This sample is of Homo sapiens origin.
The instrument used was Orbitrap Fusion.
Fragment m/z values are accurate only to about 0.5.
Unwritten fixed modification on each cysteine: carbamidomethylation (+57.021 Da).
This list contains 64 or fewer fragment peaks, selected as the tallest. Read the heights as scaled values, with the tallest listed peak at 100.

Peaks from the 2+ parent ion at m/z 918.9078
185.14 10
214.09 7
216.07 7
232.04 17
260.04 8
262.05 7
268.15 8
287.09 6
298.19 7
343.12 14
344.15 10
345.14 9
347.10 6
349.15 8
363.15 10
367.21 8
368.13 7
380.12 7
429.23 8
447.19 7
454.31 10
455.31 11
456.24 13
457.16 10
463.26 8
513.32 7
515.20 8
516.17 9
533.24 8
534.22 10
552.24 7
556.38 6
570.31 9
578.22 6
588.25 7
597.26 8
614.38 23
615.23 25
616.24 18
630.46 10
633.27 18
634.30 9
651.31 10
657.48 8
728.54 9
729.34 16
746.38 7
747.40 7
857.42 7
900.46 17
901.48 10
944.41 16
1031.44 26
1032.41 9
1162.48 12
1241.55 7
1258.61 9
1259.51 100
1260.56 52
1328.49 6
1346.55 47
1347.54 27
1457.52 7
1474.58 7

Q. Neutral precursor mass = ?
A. The calculation (m/z − 1.00728) × 2 returns 1835.801 Da.

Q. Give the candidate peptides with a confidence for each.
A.
  SGSMQSPMSSQDTSQLR[Label:13C(6)15N(4)] - 0.98

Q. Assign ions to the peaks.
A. y1 185.14, b3-H2O 214.09, b3 232.04, y2 298.19, b4 363.15, a5 463.26, y4 513.32, y9^2 516.17, b6 578.22, y5-NH3 597.26, y5 614.38, y11^2 630.46, y6 729.34, y7 857.42, y8 944.41, y9 1031.44, y9+i 1032.41, y10 1162.48, y11-H2O 1241.55, y11 1259.51, y11+i 1260.56, y12-H2O 1328.49, y12 1346.55, y12+i 1347.54, y13-NH3 1457.52, y13 1474.58

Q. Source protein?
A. von Willebrand factor A domain-containing protein 5A (VWA5A, O00534), residues 289 to 305.

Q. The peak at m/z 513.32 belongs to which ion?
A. The signal at m/z 513.32 corresponds to y4, namely the last 4 residues (SQLR), charge 1+.

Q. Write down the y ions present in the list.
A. y1, y2, y4, y5, y6, y7, y8, y9, y10, y11, y12 and y13.